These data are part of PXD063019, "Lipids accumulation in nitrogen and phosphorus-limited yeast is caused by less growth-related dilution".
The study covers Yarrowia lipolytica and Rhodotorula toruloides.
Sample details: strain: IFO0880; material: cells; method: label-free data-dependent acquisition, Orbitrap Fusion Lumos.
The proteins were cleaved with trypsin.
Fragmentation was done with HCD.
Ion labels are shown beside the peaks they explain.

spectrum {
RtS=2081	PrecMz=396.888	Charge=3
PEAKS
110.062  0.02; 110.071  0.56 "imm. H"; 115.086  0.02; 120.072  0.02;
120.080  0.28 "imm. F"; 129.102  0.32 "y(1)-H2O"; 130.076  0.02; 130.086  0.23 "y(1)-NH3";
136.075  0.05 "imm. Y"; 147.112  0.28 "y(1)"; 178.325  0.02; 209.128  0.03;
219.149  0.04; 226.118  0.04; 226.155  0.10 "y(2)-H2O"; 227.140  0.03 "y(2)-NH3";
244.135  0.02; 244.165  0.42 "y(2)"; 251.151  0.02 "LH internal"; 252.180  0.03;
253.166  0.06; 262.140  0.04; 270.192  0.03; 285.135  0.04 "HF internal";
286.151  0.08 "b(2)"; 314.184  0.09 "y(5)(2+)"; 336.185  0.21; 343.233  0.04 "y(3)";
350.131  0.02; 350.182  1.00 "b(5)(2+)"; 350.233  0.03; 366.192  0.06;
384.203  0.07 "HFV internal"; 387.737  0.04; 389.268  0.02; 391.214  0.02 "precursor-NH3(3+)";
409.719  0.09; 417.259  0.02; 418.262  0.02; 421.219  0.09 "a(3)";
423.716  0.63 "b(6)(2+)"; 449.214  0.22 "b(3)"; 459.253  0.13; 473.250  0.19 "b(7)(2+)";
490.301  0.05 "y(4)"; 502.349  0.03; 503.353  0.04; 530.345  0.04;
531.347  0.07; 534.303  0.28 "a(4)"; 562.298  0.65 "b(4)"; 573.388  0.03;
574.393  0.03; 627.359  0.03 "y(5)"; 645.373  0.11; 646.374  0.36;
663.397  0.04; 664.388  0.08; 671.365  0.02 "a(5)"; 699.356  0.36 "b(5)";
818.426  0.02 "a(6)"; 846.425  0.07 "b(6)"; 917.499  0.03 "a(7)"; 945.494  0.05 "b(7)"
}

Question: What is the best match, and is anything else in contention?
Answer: REYLHFVPK
Confidence: 99%

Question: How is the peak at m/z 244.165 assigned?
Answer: Peak at m/z 244.165, assigned y(2): the last 2 residues (PK), charge 1+.

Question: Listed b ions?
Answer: b2, b3, b4, b5, b6 and b7.

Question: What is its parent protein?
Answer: Small ribosomal subunit protein uS17 (AAT19DRAFT_13898, A0A2T0AA83, Rhodotorula toruloides), residues 88 to 96; number of other genes with the same peptide: 2.